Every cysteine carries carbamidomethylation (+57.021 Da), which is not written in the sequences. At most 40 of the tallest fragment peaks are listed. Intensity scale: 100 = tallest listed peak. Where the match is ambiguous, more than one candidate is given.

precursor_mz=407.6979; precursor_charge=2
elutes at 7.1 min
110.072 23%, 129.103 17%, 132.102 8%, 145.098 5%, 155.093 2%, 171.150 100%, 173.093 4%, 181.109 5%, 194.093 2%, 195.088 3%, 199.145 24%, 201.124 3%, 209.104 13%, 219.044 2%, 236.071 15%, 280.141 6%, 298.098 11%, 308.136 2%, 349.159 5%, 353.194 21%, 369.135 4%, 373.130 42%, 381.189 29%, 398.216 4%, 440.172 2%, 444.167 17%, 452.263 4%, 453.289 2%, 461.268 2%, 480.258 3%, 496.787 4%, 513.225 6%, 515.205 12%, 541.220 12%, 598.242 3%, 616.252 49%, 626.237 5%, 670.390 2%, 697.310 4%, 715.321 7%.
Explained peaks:
236.071 → y2 +CG
373.130 → y3 +H
444.167 → y4 +A
515.205 → y5 +A
616.252 → y6 +T
715.321 → y7 +V
199.145 → b2 +VV
598.242 → y6-H2O
697.310 → y7-H2O
349.159 → y7-H2O++
171.150 → a2
145.098 → int. TA-CO
173.093 → int. TA
181.109 → int. AH-CO
201.124 → int. VT
209.104 → int. AH
280.141 → int. AAH
298.098 → int. HC
369.135 → int. AHC
381.189 → int. TAAH
440.172 → int. AAHC
110.072 → imm. H
Suggested sequence: VVTAAHCG (0.99)
Molecular formula: C33H55N11O11S | Explained intensity: 79%

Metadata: Derived from Homo sapiens. The digestion used chymotrypsin. Peptide fragmentation: HCD.